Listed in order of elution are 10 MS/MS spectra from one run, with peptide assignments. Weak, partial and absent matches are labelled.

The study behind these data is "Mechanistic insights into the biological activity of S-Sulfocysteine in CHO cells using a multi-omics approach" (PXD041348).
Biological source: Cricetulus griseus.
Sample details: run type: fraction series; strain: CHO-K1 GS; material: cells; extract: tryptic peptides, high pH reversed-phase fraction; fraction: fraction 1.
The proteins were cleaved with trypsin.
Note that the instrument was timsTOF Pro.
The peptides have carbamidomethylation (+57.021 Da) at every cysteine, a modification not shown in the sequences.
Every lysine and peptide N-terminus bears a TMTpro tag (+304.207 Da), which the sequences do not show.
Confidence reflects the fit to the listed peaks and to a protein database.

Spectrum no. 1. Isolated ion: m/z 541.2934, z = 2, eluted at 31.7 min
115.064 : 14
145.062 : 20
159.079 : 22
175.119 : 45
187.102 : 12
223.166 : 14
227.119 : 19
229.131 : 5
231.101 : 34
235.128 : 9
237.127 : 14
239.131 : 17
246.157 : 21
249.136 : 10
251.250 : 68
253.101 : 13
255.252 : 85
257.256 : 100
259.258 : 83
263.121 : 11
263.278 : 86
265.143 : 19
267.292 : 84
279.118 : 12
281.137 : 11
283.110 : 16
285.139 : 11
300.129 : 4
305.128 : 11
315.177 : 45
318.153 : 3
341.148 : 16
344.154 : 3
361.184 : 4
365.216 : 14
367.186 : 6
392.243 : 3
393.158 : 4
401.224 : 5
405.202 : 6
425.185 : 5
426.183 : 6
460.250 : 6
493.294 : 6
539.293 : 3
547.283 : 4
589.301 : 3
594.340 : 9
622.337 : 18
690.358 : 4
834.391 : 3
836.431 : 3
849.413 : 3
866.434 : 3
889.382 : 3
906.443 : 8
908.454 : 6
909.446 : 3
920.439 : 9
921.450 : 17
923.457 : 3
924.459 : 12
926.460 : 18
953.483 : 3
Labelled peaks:
- y1+, 175.119
- y2-NH3+, 229.131
- y2+, 246.157
- y3-NH3+, 344.154
- y3+, 361.184
- b1+, 392.243
- y4+, 460.250
- b2+, 493.294
- y5+, 589.301
- a3+, 594.340
- b3+, 622.337
- b5+, 836.431
Candidate sequences:
1. STEVDAR, medium

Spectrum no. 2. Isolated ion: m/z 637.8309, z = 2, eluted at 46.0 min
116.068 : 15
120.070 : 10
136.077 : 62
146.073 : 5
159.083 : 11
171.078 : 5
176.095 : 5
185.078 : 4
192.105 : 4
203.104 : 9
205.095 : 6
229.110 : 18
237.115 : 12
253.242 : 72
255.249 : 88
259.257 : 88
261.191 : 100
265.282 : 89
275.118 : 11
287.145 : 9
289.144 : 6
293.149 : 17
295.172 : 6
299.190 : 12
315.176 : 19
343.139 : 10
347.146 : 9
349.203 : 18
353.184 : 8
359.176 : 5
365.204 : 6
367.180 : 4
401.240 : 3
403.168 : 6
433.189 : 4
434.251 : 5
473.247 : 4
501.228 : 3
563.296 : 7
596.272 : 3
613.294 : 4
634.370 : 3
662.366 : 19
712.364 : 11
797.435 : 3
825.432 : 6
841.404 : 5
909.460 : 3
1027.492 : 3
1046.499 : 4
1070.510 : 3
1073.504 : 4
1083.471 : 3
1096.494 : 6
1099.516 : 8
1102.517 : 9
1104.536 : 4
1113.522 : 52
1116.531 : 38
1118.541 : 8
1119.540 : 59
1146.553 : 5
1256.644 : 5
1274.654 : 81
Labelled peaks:
- Y immonium, 136.077
- b1+, 434.251
- b2+, 563.296
- y5-NH3+, 596.272
- y5+, 613.294
- a3+, 634.370
- b3+, 662.366
- y6+, 712.364
- a4+, 797.435
- b4+, 825.432
- y7+, 841.404
- p+, 1274.654
Candidate sequences:
1. EEVYTSSR, low

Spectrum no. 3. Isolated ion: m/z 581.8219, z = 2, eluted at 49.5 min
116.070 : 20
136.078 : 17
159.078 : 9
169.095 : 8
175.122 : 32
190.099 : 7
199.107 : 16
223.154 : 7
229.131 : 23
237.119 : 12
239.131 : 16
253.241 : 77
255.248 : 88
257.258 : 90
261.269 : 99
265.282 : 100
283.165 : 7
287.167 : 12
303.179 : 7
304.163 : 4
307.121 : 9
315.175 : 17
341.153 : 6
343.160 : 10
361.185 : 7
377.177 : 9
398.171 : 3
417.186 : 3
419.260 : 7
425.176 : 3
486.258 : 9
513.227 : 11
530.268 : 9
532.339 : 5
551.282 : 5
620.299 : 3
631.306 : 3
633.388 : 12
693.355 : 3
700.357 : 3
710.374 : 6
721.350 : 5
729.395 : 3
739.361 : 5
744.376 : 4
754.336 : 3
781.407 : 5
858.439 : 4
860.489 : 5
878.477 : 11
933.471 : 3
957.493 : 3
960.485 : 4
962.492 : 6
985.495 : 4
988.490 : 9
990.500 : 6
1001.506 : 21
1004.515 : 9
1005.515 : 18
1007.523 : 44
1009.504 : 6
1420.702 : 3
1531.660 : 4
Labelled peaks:
- y1+, 175.122
- y2+, 304.163
- b1+, 419.260
- y4-NH3+, 513.227
- b2+, 532.339
- y5+, 631.306
- b3+, 633.388
- y6+, 744.376
Candidate sequences:
1. NLTPEER, very low

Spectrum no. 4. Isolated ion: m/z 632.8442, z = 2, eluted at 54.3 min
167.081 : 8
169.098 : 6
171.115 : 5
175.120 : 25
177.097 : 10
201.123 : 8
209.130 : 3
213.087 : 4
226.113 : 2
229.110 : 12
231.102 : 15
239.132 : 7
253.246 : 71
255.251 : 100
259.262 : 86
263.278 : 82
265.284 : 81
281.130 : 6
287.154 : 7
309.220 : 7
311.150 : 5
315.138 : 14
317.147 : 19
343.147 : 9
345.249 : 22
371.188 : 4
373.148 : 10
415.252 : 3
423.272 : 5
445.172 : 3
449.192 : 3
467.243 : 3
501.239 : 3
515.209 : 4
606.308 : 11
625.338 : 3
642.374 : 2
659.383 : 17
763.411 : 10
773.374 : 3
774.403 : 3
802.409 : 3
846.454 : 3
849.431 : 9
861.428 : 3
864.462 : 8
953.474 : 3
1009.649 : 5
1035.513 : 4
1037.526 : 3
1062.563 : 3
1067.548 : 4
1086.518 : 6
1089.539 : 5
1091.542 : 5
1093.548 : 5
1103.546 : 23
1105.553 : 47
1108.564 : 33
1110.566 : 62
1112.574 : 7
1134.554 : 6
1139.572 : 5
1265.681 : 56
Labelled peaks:
- y1+, 175.120
- b3+, 606.308
- y6+, 659.383
- b6+, 849.431
Candidate sequences:
1. GEDVSGLQR, low

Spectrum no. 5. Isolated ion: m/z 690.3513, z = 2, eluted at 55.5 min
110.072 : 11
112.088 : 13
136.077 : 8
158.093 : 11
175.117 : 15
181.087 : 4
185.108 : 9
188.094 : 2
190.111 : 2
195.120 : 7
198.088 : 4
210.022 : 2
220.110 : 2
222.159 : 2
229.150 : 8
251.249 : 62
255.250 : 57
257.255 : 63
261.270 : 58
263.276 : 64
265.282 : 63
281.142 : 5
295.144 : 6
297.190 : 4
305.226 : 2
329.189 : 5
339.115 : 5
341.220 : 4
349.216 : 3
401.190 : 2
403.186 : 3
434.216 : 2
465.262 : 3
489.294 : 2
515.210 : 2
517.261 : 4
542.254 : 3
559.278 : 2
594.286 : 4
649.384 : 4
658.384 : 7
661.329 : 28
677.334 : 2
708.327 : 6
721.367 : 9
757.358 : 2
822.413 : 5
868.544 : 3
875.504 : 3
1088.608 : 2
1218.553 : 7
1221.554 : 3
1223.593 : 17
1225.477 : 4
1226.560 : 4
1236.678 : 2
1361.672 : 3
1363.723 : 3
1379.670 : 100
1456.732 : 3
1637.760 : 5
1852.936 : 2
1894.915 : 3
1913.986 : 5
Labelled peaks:
- R-NH3 immonium, 112.088
- y1-NH3+, 158.093
- y1+, 175.117
- y5-NH3+, 542.254
- y5+, 559.278
- b2+, 594.286
- b3+, 708.327
Candidate sequences:
1. CENLPTEGR, very low

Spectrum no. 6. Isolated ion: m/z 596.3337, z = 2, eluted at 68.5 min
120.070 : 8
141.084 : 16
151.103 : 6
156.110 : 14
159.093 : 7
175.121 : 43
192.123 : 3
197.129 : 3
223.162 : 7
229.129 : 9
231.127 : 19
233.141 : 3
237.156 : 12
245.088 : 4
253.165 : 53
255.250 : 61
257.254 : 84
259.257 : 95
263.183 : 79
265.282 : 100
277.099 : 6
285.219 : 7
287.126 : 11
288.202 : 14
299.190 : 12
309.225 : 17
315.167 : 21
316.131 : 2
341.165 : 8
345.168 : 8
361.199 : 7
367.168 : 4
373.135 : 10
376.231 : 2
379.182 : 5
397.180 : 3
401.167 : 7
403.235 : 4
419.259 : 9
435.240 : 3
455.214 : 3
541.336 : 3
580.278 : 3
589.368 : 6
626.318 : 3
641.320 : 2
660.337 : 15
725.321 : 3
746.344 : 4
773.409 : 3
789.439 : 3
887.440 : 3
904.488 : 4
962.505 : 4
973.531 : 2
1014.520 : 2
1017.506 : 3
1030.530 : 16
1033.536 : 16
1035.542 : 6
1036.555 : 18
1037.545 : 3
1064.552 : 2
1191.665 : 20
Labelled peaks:
- y1+, 175.121
- y2+, 288.202
- y3+, 403.235
- b1+, 419.259
- b3+, 589.368
- y6+, 660.337
- y7+, 773.409
- b5+, 789.439
- b6-NH3+, 887.440
- b6+, 904.488
- p+, 1191.665
Candidate sequences:
1. NIGAEDLR, medium

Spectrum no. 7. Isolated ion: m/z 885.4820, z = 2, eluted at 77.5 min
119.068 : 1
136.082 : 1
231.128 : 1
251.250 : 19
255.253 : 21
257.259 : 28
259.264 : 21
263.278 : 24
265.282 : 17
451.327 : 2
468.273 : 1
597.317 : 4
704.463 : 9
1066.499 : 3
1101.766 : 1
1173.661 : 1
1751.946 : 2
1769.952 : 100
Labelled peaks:
- y1+, 451.327
- b1+, 468.273
- b2+, 597.317
- y4+, 704.463
- b6+, 1066.499
- y8+, 1173.661
- p+, 1769.952
Candidate sequences:
1. YEPQEDPGVK, medium

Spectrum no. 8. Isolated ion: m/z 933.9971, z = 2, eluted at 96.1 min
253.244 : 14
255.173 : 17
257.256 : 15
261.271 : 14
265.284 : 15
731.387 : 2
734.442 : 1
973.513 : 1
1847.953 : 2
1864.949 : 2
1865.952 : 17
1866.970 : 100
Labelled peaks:
- b4+, 731.387
- y4+, 734.442
- b6+, 973.513
- p+, 1866.970
Candidate sequences:
1. PDVDLECPDAK, fairly high
Molecular formula: C68[13C]14H133N15[15N]4O27S | Calculated mass: 1865.9690 Da | Share of listed intensity explained: 52% | Protein's organism: Cricetulus griseus | Residues whose order the peaks leave open: P1-D4, L5-E6, P8-K11

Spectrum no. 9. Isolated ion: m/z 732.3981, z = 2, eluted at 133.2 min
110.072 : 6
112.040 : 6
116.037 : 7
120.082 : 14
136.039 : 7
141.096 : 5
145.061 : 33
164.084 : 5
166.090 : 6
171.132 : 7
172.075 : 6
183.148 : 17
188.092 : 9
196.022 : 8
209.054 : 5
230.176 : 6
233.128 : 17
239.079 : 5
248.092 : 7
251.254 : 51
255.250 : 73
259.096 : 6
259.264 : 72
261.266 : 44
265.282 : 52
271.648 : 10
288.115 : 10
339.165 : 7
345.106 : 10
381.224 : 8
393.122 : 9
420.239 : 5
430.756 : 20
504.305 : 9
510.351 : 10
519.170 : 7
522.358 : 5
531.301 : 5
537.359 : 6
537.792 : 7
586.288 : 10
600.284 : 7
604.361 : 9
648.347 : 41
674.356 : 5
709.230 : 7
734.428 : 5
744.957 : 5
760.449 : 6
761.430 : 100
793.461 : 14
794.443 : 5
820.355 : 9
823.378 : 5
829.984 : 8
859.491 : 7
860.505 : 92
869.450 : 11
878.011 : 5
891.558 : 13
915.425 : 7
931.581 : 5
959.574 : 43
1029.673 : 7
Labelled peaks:
- y2+, 248.092
- y6-H2O+, 586.288
- b3+, 648.347
- b4+, 761.430
- b5+, 860.505
- a6+, 931.581
- b6+, 959.574
Candidate sequences:
1. VDEIVVLSGDN, high
Molecular formula: C57[13C]7H107N13[15N]2O23 | Calculated mass: 1462.7840 Da | Share of listed intensity explained: 29% | Residues whose order the peaks leave open: V1-E3, L7-G9, D10-N11

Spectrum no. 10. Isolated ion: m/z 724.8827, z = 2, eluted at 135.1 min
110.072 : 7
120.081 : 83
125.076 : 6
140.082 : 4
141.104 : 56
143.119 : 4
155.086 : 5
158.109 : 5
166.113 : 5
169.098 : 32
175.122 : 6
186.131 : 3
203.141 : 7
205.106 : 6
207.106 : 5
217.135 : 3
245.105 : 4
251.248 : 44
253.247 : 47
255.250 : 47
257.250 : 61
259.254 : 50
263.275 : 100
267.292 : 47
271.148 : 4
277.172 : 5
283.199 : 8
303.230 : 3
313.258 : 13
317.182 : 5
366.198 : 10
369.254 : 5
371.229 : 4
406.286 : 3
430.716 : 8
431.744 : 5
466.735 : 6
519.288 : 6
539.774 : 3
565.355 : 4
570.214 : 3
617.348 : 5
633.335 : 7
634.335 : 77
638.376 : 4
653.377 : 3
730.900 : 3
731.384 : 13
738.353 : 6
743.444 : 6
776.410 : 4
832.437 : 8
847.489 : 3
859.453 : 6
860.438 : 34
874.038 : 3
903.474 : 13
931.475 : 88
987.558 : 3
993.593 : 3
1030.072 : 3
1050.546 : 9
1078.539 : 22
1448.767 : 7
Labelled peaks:
- F immonium, 120.081
- y2+, 203.141
- y4+, 371.229
- b3+, 634.335
- b4+, 731.384
- a5+, 832.437
- b5+, 860.438
- a6+, 903.474
- b6+, 931.475
- a7+, 1050.546
- b7+, 1078.539
- p+, 1448.767
Candidate sequences:
1. VDDPEAFPALA, high
Molecular formula: C60[13C]7H102N12[15N]2O21 | Calculated mass: 1447.7520 Da | Share of listed intensity explained: 34% | Residues whose order the peaks leave open: V1-D3, P8-A9, L10-A11